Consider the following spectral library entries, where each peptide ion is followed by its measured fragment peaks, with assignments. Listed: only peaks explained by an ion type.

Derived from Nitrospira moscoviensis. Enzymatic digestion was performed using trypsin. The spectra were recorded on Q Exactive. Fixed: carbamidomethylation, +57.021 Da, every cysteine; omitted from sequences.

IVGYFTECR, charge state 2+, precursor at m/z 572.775
932.395(32%) <y7>
712.300(12%) <y5>
335.148(10%) <y2>
270.180(6%) <b3>
213.159(16%) <b2>
185.164(51%) <a2>
175.118(19%) <y1>
158.090(6%) <y1-NH3>
157.097(12%) <VG internal>
136.075(31%) <immonium Y>
129.102(26%) <VG-CO internal>
120.081(10%) <immonium F>
112.087(8%) <immonium R-NH3>
102.055(8%) <immonium E>
86.097(100%) <immonium L/I>
84.045(8%) <immonium E-H2O>
How sure: very strong

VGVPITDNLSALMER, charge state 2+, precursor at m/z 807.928
1359.692(47%) <y12>
1262.641(17%) <y11>
1149.552(100%) <y10>
1048.508(25%) <y9>
933.480(26%) <y8>
706.348(39%) <y6>
680.353(23%) <y12^2+>
619.317(13%) <y5>
435.204(12%) <y3>
427.219(10%) <PITD internal>
304.162(10%) <y2>
175.119(56%) <y1>
157.096(12%) <b2>
129.102(41%) <a2>
How sure: very strong

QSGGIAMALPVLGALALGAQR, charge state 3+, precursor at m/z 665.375
1165.706(36%) <y12>
969.581(43%) <y10>
856.495(100%) <y9>
829.420(33%) <b9>
812.401(15%) <b9-NH3>
811.413(18%) <b9-H2O>
799.470(20%) <y8>
728.437(38%) <y7>
716.338(30%) <b8>
699.318(24%) <b8-NH3>
698.338(17%) <b8-H2O>
628.277(14%) <b7-NH3>
615.355(66%) <y6>
544.320(53%) <y5>
497.234(21%) <b6-NH3>
431.234(78%) <y4>
426.192(15%) <b5-NH3>
374.215(13%) <y3>
367.233(23%) <PVLG internal>
310.211(25%) <LPV internal>
273.117(24%) <b3>
242.148(23%) <GIA internal>
175.119(50%) <y1>
How sure: very strong

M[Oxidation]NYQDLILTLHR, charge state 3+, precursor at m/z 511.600
668.227(20%) <b5>
639.391(79%) <y5>
526.304(27%) <y4>
312.177(27%) <y2>
262.084(23%) <b2>
175.118(100%) <y1>
136.075(61%) <immonium Y>
110.071(15%) <immonium H>
How sure: very strong

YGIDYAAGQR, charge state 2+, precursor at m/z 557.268
950.464(10%) <y9>
780.361(32%) <y7>
763.333(3%) <y7-NH3>
665.333(24%) <y6>
502.271(19%) <y5>
485.240(3%) <y5-NH3>
449.202(6%) <b4>
431.234(16%) <y4>
414.206(4%) <y4-NH3>
360.197(6%) <y3>
350.135(2%) <DYA internal>
286.139(3%) <GID internal>
279.097(2%) <DY internal>
251.102(3%) <DY-CO internal>
229.118(3%) <ID internal>
221.091(20%) <b2>
193.097(5%) <a2>
175.118(9%) <y1>
136.075(59%) <immonium Y>
112.087(2%) <immonium R-NH3>
101.071(4%) <immonium Q>
86.097(100%) <immonium L/I>
84.045(2%) <immonium Q-NH3>
How sure: very strong

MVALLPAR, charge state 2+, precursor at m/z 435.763
739.476(9%) <y7>
640.411(61%) <y6>
569.374(16%) <y5>
456.291(17%) <y4>
439.264(2%) <y4-NH3>
343.207(21%) <y3>
326.180(23%) <y3-NH3>
302.152(11%) <b3>
298.212(2%) <ALL internal>
284.196(2%) <VAL internal>
231.115(25%) <b2>
229.129(1%) <y2-NH3>
203.120(100%) <a2>
185.128(8%) <AL internal>
175.118(20%) <y1>
171.112(4%) <VA internal>
169.097(3%) <PA internal>
157.133(5%) <AL-CO internal>
143.118(1%) <VA-CO internal>
141.102(2%) <PA-CO internal>
112.087(2%) <immonium R-NH3>
104.053(40%) <immonium M>
86.097(11%) <immonium L/I>
72.081(11%) <immonium V>
70.066(6%) <immonium P>
How sure: very strong